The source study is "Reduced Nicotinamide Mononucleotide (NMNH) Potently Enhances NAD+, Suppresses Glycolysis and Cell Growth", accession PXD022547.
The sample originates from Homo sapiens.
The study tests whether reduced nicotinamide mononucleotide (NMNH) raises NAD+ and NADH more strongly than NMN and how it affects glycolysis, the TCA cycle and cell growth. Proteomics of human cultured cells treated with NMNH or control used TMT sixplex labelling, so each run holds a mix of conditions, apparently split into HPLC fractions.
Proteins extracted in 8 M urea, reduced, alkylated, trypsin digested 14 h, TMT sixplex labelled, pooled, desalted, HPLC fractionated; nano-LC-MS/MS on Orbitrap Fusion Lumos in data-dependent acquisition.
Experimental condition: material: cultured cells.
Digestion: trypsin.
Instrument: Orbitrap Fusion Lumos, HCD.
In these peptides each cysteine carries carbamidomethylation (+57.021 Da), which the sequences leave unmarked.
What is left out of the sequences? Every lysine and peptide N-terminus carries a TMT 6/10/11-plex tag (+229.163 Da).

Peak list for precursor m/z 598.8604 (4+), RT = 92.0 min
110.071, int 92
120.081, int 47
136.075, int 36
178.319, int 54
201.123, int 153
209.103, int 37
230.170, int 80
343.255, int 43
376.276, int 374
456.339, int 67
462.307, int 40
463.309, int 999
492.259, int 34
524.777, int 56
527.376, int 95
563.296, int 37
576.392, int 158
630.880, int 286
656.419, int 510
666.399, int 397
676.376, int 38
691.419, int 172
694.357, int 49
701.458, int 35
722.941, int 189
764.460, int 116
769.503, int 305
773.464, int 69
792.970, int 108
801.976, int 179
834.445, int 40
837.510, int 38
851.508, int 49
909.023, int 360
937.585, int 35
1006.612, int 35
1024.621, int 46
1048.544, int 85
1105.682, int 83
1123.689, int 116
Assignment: LLAELPASVHALTGVDLSK
P(correct): 99%
Modifications: only the fixed ones | Calculated mass: 2391.4143 Da | Error: -0.8 ppm | Intensity explained: 91% | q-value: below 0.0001 | Protein match: Flotillin-2 (FLOT2, Q14254) | Position in protein: 398-416 | Protein's organism: Homo sapiens | Stretches of unproven order: P6-A7
Peak assignments: 376.276 y1, 463.309 y2, 576.392 y3, 691.419 y4, 343.255 b1, 456.339 b2, 527.376 b3, 656.419 b4, 769.503 b5, 937.585 b7, 1024.621 b8, 1123.689 b9, 630.880 b10++, 666.399 b11++, 722.941 b12++, 773.464 b13++, 801.976 b14++, 851.508 b15++, 909.023 b16++, 1006.612 b8-H2O, 1105.682 b9-H2O, 764.460 b13-H2O++, 792.970 b14-H2O++, 201.123 int LS, 209.103 int HA, 492.259 int PASVH, 563.296 int PASVHA, 110.071 H immonium, 230.170 tag ion